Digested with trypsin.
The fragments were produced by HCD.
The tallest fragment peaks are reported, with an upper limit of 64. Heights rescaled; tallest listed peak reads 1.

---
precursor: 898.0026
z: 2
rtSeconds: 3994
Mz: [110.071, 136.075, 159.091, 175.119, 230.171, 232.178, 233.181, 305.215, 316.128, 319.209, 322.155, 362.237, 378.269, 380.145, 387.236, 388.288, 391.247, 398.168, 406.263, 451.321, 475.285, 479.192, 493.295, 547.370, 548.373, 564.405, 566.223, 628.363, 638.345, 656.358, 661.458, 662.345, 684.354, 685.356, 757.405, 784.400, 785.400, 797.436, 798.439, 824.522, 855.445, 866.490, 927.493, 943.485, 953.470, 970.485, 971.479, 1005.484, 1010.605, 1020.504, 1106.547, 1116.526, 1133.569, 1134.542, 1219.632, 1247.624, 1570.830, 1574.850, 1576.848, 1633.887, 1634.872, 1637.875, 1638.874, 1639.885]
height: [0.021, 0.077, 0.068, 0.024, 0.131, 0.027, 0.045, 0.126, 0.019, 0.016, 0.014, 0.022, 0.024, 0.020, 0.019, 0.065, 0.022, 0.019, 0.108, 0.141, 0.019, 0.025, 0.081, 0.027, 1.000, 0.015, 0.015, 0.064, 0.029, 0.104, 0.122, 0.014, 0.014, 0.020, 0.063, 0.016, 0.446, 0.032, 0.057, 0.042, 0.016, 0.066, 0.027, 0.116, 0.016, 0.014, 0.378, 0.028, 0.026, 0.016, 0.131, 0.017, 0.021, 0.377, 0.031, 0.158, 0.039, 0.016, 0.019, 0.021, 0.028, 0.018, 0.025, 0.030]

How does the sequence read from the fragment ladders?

The uncharged mass of the precursor at m/z 898.0026 (2+) is 1793.991 Da.

y series read C-terminus first; origin at water plus a proton (19.018):
y1 451.321: +432.303 = K(+304.21)
y2 548.373: +97.052 = P
y3 661.458: +113.085 = L/I
y4 824.522: +163.064 = Y
y5 1010.605: +186.083 = W
From the last y ion up to MH+: 784.39 = an unresolved gap

With a proton (1.007) as the starting point, the b ladder from the N-terminus reads:
b1 406.263: +405.256 = T with the terminal +304.21
b2 493.295: +87.032 = S
b3 656.358: +163.063 = Y
b4 785.400: +129.042 = E
b5 971.479: +186.079 = W
b6 1134.542: +163.063 = Y
b7 1247.624: +113.082 = L/I
Step from the final b ion to the whole peptide (MH+ - H2O): 529.36 = a gap that may be K(+304.21) + P (this step gives no order)

Sequence matched: (+304.21)-TSYEWYIPK(+304.21) (theoretical mass 1793.985 Da). The steps do not tell L from I, so the letters chosen there are not shown by the ladders.

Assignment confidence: very strong
Annotated peaks:
- Imm-Y, 136.075
- Imm-W, 159.091
- tag ion, 305.215
- int EW, 316.128
- a1, 378.269
- int SYE, 380.145
- b1, 406.263
- y1, 451.321
- b2-H2O, 475.285
- int YEW, 479.192
- b2, 493.295
- y2, 548.373
- int SYEW, 566.223
- a3, 628.363
- b3-H2O, 638.345
- b3, 656.358
- y3, 661.458
- a4, 757.405
- b4, 785.400
- y4, 824.522
- a5, 943.485
- b5-H2O, 953.470
- b5, 971.479
- y5, 1010.605
- a6, 1106.547
- b6-H2O, 1116.526
- b6, 1134.542
- a7, 1219.632
- b7, 1247.624